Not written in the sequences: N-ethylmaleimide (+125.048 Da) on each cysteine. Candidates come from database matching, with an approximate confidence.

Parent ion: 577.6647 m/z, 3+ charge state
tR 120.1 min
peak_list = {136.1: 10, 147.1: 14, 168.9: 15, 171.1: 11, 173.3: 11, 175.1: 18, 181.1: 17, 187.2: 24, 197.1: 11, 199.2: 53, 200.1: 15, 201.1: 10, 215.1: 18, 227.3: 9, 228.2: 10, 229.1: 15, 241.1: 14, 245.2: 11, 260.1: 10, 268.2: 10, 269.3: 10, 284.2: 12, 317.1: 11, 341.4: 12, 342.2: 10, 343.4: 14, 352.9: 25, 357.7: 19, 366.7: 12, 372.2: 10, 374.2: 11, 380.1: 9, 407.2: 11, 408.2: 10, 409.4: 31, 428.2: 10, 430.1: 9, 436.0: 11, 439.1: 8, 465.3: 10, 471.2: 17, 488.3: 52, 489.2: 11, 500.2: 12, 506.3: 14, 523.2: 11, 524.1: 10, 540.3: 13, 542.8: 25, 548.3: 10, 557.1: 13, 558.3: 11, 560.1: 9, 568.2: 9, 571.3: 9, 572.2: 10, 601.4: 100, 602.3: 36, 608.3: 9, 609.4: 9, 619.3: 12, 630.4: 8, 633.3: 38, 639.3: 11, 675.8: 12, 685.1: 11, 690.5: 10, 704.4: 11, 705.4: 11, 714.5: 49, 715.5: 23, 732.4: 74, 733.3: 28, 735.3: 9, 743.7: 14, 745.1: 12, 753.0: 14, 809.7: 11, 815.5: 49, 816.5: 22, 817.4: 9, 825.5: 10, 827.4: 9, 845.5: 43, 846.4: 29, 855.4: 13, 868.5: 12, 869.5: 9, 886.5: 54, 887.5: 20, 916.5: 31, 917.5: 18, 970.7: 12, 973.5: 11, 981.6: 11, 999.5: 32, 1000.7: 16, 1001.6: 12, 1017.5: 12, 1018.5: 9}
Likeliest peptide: [Acetyl]-AIGPHDVLATLLNNLK
Confidence: 85%
PTMs: acetylation on the N-terminus
Elemental formula: C78H131N21O23
Monoisotopic mass: 1729.9727 Da
Precursor error: -0.2 ppm
Cleavages seen: 14 of 15
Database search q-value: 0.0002
Observed mass: 1729.972 Da
Order taken from the database: H5-D6
Fragment matches: 147.1 y1, 260.1 y2, 374.2 y3, 488.3 y4, 601.4 y5, 714.5 y6, 815.5 y7, 886.5 y8, 675.8 y12++, 753.0 y14++, 809.7 y15++, 284.2 b3, 633.3 b6, 317.1 b6++, 732.4 b7, 366.7 b7++, 845.5 b8, 916.5 b9, 1017.5 b10, 471.2 y4-NH3, 199.2 a2, 999.5 y9 or b10-H2O, 489.2 y4 M+1, 602.3 y5 M+1, 715.5 y6 M+1, 733.3 b7 M+1, 816.5 y7 M+1, 846.4 b8 M+1, 887.5 y8 M+1, 917.5 b9 M+1, 1018.5 b10 M+1

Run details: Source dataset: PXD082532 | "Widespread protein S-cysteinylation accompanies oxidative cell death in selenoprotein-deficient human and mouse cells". Organisms in this study: Homo sapiens and Mus musculus. Recorded for this sample: extract: in-gel tryptic digest. The sample was digested using trypsin. Spectra from Orbitrap Fusion Lumos, fragmentation method HCD. MS2 resolution: low (0.5 m/z tolerance).